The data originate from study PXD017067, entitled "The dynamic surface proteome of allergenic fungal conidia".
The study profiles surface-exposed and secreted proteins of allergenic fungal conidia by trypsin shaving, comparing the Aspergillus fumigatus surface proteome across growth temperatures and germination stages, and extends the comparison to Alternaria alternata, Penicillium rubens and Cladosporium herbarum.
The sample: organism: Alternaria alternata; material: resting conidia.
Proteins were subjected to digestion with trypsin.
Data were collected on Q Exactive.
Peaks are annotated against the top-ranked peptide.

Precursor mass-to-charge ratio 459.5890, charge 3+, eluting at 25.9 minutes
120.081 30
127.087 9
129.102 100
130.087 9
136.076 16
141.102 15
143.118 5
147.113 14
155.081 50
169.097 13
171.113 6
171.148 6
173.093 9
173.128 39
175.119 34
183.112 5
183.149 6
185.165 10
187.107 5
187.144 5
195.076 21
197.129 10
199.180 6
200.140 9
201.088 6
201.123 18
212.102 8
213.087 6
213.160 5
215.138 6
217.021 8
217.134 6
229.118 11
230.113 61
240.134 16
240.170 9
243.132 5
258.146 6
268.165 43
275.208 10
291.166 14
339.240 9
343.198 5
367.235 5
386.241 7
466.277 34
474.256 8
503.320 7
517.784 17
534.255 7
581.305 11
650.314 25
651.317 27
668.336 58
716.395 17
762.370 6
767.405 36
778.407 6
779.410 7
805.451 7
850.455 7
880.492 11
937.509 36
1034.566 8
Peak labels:
- y1, 175.119
- y3, 466.277
- y4, 581.305
- y5, 668.336
- y6, 767.405
- y7, 880.492
- y8, 937.509
- y9, 1034.566
- y9^2, 517.784
- b2, 230.113
- b3, 343.198
- b2-18, 212.102
- b2-17, 213.087
- int LPG, 268.165
- int PGLV, 367.235
- imm(Y), 136.076
Putative IDs:
#1 TQLPGLVSDYKR: firm
Monoisotopic mass: 1375.7460 Da
Precursor error: -0.6 ppm
Bond coverage: 9 of 11
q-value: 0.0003
Residues the ladder does not order: T1-Q2, Y10-K11